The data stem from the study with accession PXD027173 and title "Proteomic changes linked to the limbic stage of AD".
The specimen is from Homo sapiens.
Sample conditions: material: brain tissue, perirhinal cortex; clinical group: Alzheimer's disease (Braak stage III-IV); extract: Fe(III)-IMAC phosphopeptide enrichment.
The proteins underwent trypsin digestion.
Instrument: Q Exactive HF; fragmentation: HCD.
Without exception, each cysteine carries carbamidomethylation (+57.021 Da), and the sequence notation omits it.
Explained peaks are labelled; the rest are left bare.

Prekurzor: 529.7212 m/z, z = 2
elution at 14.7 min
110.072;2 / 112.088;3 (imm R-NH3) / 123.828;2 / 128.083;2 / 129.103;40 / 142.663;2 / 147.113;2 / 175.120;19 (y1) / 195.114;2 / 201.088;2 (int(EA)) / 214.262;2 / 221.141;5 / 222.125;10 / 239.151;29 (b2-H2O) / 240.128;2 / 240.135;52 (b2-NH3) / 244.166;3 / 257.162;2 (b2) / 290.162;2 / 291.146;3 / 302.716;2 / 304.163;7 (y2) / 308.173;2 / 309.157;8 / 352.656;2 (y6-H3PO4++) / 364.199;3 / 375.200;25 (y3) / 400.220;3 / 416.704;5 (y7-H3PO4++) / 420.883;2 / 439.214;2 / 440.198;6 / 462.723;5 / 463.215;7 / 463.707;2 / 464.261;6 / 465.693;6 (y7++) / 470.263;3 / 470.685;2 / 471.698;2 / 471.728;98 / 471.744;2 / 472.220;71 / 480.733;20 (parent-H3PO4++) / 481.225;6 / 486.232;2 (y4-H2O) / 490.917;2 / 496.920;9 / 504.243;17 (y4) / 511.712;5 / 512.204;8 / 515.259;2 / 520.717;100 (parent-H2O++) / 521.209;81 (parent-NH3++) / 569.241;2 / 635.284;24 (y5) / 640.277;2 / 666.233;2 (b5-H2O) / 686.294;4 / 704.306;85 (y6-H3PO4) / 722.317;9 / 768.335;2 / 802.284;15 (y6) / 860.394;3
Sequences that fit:
#1 QKS[+79.9663]MEAER (99%)
Molecular formula: C38H68N13O18PS
Calculated mass: 1057.4264 Da
Intensity explained: 59%
Cleavages seen: 7 of 7
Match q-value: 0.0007
From protein: Intersectin-1 (ITSN1, Q15811)
Species: Homo sapiens
Precursor neutral mass: 1057.428 Da
Residues the ladder does not order: none